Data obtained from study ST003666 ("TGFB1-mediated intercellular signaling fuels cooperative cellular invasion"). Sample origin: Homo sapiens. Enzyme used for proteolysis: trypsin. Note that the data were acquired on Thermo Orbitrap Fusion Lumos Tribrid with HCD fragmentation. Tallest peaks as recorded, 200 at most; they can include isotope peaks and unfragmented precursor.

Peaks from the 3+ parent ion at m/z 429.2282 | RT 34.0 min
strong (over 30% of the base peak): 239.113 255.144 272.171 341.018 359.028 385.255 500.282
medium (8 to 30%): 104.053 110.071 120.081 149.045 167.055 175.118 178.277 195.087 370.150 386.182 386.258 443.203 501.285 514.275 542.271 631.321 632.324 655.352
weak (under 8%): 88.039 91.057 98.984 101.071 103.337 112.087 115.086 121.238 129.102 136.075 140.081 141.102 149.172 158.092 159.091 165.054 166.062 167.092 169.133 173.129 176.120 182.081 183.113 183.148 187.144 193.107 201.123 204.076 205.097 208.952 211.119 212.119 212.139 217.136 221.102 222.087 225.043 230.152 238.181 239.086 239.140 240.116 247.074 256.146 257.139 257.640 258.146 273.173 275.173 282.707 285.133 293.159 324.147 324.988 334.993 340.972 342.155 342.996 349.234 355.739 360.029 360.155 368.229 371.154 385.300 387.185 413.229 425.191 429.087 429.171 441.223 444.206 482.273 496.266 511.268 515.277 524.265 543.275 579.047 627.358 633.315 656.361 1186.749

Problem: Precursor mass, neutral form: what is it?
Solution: Computed: 1284.663 Da. Method: (m/z − 1.00728) × 3.

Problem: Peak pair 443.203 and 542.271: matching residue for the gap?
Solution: Taking the difference yields 99.068, in agreement with valine (V), residue mass 99.068.

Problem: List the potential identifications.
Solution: THFGVLMDLPR, 99%

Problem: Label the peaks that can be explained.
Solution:
  88.04 imm(D)
  104.05 imm(M)
  110.07 imm(H)
  112.09 imm(R-NH3)
  120.08 imm(F)
  158.09 y1-NH3
  175.12 y1
  176.12 y1 iso1
  205.10 int(FG)
  211.12 a2
  221.10 b2-H2O
  239.11 b2
  240.12 b2 iso1
  247.07 int(MD)
  255.14 y2-NH3
  256.15 y2-NH3 iso1
  257.14 int(HF-CO)
  272.17 y2
  273.17 y2 iso1
  285.13 int(HF)
  342.16 int(HFG)
  368.23 y3-NH3
  385.26 y3
  386.18 b3
  386.26 y3 iso1
  387.19 b3 iso1
  425.19 b4-H2O
  441.22 int(HFGV)
  443.20 b4
  444.21 b4 iso1
  482.27 y4-H2O
  500.28 y4
  501.29 y4 iso1
  514.28 a5
  515.28 a5 iso1
  524.27 b5-H2O
  542.27 b5
  543.28 b5 iso1
  627.36 a6
  631.32 y5
  632.32 y5 iso1
  655.35 b6
  656.36 b6 iso1

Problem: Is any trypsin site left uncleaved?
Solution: Count: 0.

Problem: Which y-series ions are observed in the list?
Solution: y1, y2, y3, y4 and y5.

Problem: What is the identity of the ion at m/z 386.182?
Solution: The peak at m/z 386.182 is the ion b3, which here means the first 3 residues (THF), charge 1+.